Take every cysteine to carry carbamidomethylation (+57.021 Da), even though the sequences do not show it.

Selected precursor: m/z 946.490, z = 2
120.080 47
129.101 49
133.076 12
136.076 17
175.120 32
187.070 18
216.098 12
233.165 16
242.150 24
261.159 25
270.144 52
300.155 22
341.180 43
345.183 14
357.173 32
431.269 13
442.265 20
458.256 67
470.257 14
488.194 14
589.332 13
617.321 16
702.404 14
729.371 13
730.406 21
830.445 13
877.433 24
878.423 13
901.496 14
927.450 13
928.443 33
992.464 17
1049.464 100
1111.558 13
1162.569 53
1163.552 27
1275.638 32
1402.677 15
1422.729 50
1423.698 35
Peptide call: GELGIFLIGDQSGFPWR
ID confidence: 99%
Also possible: nothing close
Chemical formula: C89H130N22O24; Calculated monoisotopic mass: 1890.9628 Da; Matched intensity: 59%; Organism: Arabidopsis thaliana; Order taken from the database: G1-E2, Q11-F14, P15-W16
What each peak is: 1049.464 is y9; 458.256 is y3; 1162.569 is y10; 1422.729 is y12; 120.080 is F immonium; 357.173 is b4; 1275.638 is y11; 175.120 is y1; 261.159 is IF internal; 877.433 is y7; 300.155 is b3; 730.406 is b7; 442.265 is a5; 187.070 is b2; 992.464 is y8; 617.321 is b6; 233.165 is IF-CO internal; 470.257 is b5; 589.332 is a6; 216.098 is QS internal

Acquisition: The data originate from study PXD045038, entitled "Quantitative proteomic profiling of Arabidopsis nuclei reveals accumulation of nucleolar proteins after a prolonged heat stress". Sample: Arabidopsis thaliana. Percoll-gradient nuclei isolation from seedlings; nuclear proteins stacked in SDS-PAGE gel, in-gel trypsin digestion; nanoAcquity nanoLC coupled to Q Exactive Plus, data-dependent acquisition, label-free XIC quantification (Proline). The sample: strain: Col-0; material: seedling nuclei; time: 15-day-old seedlings; medium: MS medium with 1% sucrose; extract: nuclear protein extract. Proteolysis was carried out with trypsin. Measured on Q Exactive Plus.